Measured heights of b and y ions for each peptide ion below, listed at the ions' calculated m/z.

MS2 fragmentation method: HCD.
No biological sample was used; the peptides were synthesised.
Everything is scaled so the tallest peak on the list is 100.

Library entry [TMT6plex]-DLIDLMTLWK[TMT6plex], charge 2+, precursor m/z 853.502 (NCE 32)
345.197(42.0) b1
376.276(51.0) y1
458.281(42.0) b2
562.355(56.0) y2
571.365(39.0) b3
675.439(24.0) y3
686.392(100.0) b4
776.487(38.0) y4
799.476(38.0) b5
907.527(33.0) y5
930.517(33.0) b6
1020.611(55.0) y6
1031.564(26.0) b7
1135.638(38.0) y7
1144.649(22.0) b8
1248.722(18.0) y8
1330.728(9.0) b9
1361.806(13.0) y9

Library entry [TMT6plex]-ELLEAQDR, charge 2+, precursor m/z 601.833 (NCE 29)
175.119(98.0) y1
359.213(34.0) b1
472.297(27.0) b2
489.242(54.0) y4
585.381(26.0) b3
618.284(11.0) y5
714.424(91.0) b4
731.368(20.0) y6
785.461(26.0) b5
844.452(30.0) y7
913.519(22.0) b6
1028.546(100.0) b7

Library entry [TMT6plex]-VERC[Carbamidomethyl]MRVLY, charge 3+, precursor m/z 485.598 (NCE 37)
182.081(100.0) y1
295.165(23.8) y2
307.695(47.6) b3++
329.239(47.6) b1
387.710(28.6) b4++
453.230(57.2) b5++
458.281(61.9) b2
499.257(38.1) y7++
531.281(14.3) b6++
550.335(19.1) y4
563.778(23.8) y8++
614.382(4.8) b3
681.375(38.1) y5
841.406(57.2) y6
905.453(14.3) b5